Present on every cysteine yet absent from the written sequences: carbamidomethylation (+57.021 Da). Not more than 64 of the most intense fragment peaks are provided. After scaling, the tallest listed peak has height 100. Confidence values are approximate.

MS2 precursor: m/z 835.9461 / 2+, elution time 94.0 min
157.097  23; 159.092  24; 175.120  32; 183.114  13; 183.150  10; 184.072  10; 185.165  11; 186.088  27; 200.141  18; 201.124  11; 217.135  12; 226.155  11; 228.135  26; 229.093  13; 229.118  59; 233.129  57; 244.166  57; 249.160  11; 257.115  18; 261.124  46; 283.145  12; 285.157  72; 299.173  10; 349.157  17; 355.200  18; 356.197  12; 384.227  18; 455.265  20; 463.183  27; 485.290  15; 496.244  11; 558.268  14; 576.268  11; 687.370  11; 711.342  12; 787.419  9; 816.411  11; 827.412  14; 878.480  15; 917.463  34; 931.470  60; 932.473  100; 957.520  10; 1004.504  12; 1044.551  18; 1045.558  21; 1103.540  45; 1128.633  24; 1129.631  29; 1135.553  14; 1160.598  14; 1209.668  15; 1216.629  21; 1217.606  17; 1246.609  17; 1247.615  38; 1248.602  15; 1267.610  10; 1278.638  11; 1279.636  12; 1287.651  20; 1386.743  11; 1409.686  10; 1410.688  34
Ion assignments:
- y2, 244.166
- y6, 687.370
- y7, 816.411
- y8, 917.463
- y9, 1103.540
- y10, 1216.629
- y11, 1287.651
- y12, 1386.743
- b2, 157.097
- b3, 285.157
- b4, 384.227
- b5, 455.265
- y2-18, 226.155
- y3-18, 355.200
- b13-17, 1410.688
- internal-QVA, 299.173
- W immonium, 159.092
Ranking:
  GVQVALWTESNLEPK 0.99
Modifications: none
Chemical formula: C75H119N19O24
Error: +6.0 ppm
Intensity explained: 31%
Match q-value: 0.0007
Residues whose order the peaks leave open: G1-V2, S10-E13, P14-K15

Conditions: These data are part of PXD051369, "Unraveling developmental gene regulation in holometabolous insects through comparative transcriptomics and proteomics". The sample was sourced from Bombyx mori. Sample conditions: material: whole animal; time: pupa, day 3 post-pupation; stage: pupa. Protease for the digest: trypsin. Instrument: Orbitrap Exploris 480; fragmentation: HCD.